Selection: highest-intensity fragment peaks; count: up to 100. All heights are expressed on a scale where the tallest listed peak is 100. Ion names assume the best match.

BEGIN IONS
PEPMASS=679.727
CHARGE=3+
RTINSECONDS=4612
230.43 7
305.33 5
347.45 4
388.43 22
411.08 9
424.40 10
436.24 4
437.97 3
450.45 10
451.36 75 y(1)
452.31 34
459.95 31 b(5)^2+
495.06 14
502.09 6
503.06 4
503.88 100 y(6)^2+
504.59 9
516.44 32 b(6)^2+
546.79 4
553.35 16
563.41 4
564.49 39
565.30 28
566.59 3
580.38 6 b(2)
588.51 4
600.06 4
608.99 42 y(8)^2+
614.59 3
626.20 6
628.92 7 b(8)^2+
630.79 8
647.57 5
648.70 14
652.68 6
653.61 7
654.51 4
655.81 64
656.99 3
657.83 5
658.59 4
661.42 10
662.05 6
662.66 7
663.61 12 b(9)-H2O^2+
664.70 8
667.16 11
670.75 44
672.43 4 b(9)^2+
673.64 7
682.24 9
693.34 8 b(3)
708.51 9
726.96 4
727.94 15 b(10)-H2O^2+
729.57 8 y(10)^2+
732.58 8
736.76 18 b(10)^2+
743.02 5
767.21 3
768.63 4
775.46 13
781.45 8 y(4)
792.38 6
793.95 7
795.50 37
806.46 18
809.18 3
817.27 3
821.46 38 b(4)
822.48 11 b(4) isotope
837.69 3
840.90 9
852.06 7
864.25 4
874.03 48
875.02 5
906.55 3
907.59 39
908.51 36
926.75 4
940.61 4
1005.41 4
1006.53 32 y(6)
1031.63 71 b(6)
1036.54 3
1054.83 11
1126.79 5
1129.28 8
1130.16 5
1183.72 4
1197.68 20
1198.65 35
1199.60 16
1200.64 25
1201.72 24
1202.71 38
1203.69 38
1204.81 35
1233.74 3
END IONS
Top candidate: [TMTpro]-FQIQPLPQSENK[TMTpro] - firm
Elemental formula: C80[13C]14H151N19[15N]4O26; Backbone bonds with an ion: 9 of 11; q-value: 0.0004; Organism: Homo sapiens; Precursor neutral mass: 2036.159 Da

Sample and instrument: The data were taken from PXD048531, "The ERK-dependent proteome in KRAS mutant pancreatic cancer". The sample derives from Homo sapiens. Urea lysis, reduction/alkylation, LysC/trypsin digestion, TMTpro 16-plex labelling, high-pH RP fractionation (24 proteome fractions; Fe-NTA then TiO2 phosphoenrichment), nanoLC C18 120 min on Orbitrap Fusion Lumos, SPS-MS3 for proteome, HCD MS2 for phosphoproteome. Recorded for this sample: material: cultured cells; health: pancreatic ductal adenocarcinoma (KRAS mutant); extract: total peptides (global proteome); multiplexed conditions: SCH772984 1 uM vs vehicle (DMSO), 1 h and 24 h; fraction: 16. The proteins underwent trypsin digestion. The peptide ions were fragmented by CID; the mass spectrometer was Orbitrap Fusion Lumos. The fragment scans are low resolution (about ±0.5 m/z).